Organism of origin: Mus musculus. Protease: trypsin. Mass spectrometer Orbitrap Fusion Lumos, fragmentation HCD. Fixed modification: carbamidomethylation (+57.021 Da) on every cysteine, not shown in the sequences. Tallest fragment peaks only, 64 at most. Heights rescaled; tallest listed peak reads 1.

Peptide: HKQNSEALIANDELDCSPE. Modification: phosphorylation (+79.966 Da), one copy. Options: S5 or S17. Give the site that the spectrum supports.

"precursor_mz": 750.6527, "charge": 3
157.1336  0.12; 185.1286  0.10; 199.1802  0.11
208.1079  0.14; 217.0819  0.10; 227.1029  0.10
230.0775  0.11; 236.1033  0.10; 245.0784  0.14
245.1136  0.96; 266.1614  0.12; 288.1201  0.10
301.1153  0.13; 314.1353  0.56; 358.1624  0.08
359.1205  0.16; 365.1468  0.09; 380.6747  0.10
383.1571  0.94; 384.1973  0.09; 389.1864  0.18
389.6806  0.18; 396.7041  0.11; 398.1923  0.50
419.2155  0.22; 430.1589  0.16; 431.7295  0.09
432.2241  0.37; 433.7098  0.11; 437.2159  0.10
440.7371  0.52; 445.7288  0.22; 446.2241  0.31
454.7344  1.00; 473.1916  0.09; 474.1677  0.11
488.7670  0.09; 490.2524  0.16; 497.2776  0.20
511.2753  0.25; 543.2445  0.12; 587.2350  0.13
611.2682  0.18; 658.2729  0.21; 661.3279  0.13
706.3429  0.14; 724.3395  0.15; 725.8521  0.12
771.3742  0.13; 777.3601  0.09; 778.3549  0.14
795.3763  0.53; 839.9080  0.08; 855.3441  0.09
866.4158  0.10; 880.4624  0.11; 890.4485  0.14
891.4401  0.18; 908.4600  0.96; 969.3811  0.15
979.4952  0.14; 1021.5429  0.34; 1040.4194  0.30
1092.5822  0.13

site: S17 | peptide: HKQNSEALIANDELDCS[Phospho]PE. There is a fit between b8^2+ at 454.7344, b7 at 795.3763 and b8 at 908.4600 and S17, and none between b8^2+ at 454.7344, b7 at 795.3763 and b8 at 908.4600 and S5.

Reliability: 0.99
Assignments: b8^2+ 454.7344 | y2 245.1136 | b8 908.4600 | y3-H3PO4 314.1353 | b7 795.3763 | b7^2+ 398.1923 | b9 1021.5429 | b8-NH3^2+ 446.2241 | b9^2+ 511.2753 | b8-H2O^2+ 445.7288 | b7-H2O^2+ 389.1864 | b8-NH3 891.4401 | b7-NH3^2+ 389.6806 | internal-ANDE 430.1589 | internal-NDE 359.1205 | b4-H2O 490.2524 | b6 724.3395 | internal-DE 245.0784 | b7-NH3 778.3549 | b8-H2O 890.4485 | internal-AND 301.1153 | b12^2+ 661.3279 | b10 1092.5822 | b2 266.1614 | b13^2+ 725.8521 | internal-AL-CO 157.1336 | y4-H3PO4 474.1677 | internal-ND 230.0775 | a8 880.4624 | y2-H2O 227.1029 | internal-SE 217.0819 | internal-AL 185.1286 | internal-SEA 288.1201 | internal-DELD 473.1916 | b7-H2O 777.3601 | b15^2+ 839.9080 | internal-DEL 358.1624